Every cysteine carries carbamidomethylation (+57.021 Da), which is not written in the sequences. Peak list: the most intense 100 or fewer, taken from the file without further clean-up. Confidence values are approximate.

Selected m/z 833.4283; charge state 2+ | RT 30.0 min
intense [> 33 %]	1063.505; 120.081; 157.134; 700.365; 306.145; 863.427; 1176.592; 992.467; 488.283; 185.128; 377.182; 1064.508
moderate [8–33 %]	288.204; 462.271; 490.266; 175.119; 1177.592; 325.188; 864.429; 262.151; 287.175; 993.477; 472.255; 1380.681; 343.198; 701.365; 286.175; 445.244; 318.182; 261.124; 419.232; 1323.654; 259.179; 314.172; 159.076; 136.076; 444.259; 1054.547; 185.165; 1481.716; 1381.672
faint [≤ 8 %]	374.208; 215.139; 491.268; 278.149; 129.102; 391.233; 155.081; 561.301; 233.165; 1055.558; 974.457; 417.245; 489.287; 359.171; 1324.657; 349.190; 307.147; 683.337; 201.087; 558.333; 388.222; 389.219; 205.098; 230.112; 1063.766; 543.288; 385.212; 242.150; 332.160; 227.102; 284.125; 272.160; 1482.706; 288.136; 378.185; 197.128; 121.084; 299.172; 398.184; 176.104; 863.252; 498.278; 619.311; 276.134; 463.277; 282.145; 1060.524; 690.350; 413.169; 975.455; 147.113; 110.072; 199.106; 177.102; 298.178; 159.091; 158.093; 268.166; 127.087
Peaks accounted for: 175.119 is y1 +R | 288.204 is y2 +L | 417.245 is y3 +E | 488.283 is y4 +A | 700.365 is y6 +PD | 863.427 is y7 +Y | 992.467 is y8 +Q(+0.98) | 1063.505 is y9 +A | 1176.592 is y10 +I | 1323.654 is y11 +F | 1380.681 is y12 +G | 1481.716 is y13 +T | 185.128 is b2 +AI | 286.175 is b3 +T | 343.198 is b4 +G | 490.266 is b5 +F | 158.093 is y1-NH3 | 683.337 is y6-NH3 | 974.457 is y8-H2O | 268.166 is b3-H2O | 325.188 is b4-H2O | 472.255 is b5-H2O | 157.134 is a2 | 462.271 is a5 | 159.076 is internal-TG | 177.102 is internal-GF-CO | 197.128 is internal-IT-H2O | 201.087 is internal-AQ(+0.98) | 205.098 is internal-GF | 215.139 is internal-IT | 261.124 is internal-YP | 272.160 is internal-ITG | 284.125 is internal-PDA | 288.136 is internal-TGF-H2O | 306.145 is internal-TGF | 314.172 is internal-IAQ(+0.98) | 318.182 is internal-GFI | 389.219 is internal-GFIA | 413.169 is internal-PDAE | 419.232 is internal-ITGF | 120.081 is immonium F | 136.076 is immonium Y | 121.084 is immonium F M+1 | 307.147 is internal-TGF M+1 | 463.277 is a5 M+1 | 489.287 is y4 M+1 | 491.268 is b5 M+1 | 701.365 is y6 M+1 | 864.429 is y7 M+1 | 975.455 is y8-H2O M+1 | 993.477 is y8 M+1 | 1064.508 is y9 M+1 | 1177.592 is y10 M+1 | 1324.657 is y11 M+1 | 1482.706 is y13 M+1
Interpretation: AITGFIAQ(+0.98)YPDAELR (prob. 0.99)
Modifications: deamidation on Q8
Mass error: +0.6 ppm
Observed mass: 1664.842 Da
Order not shown by the fragments: A1-I2, P10-D11

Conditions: Cleaved with trypsin. Instrument for these spectra: Q Exactive.